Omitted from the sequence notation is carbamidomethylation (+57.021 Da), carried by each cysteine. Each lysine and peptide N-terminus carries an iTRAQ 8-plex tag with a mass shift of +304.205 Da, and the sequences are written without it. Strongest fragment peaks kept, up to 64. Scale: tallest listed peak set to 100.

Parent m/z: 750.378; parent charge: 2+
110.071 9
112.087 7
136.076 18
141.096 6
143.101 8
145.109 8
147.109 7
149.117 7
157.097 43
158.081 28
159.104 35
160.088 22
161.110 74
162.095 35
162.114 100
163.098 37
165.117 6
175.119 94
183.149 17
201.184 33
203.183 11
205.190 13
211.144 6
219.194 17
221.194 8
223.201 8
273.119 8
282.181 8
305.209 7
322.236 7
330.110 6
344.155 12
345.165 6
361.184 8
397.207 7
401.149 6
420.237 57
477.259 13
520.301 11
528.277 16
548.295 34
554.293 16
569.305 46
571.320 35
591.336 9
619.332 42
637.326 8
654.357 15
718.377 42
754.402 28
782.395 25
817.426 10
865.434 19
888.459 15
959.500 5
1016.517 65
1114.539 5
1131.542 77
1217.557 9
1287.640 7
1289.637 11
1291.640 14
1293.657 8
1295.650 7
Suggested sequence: DGAAYM[+15.9949]PIADR
Confidence in the match: 99%
Molecular formula: C57[13C]7H102N17[15N]O21S
Matched intensity: 43%
Bonds covered: 8 of 10
Taxon: Phaeodactylum tricornutum
Order taken from the database: P7-I8, A9-D10
Annotation: 175.12 y1, 361.18 y3, 571.32 y5, 420.24 b1, 477.26 b2, 548.30 b3, 619.33 b4, 782.40 b5, 273.12 y2-NH3, 344.16 y3-NH3, 554.29 y5-NH3, 654.36 y6-CH4SO, 888.46 y8-CH4SO, 1016.52 y10-CH4SO, 865.43 b6-CH4SO, 520.30 a3, 591.34 a4, 754.40 a5, 718.38 prec-CH4SO++, 282.18 PIA internal, 397.21 PIAD internal, 112.09 Imm-R-NH3, 136.08 Imm-Y, 305.21 whole tag

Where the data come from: The specimen is from Phaeodactylum tricornutum. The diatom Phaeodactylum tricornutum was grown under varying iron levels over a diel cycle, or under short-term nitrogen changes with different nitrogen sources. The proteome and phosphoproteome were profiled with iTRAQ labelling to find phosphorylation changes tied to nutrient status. Recorded for this sample: material: cells. Enzyme: trypsin. The mass spectrometer used for acquisition was LTQ Orbitrap Velos.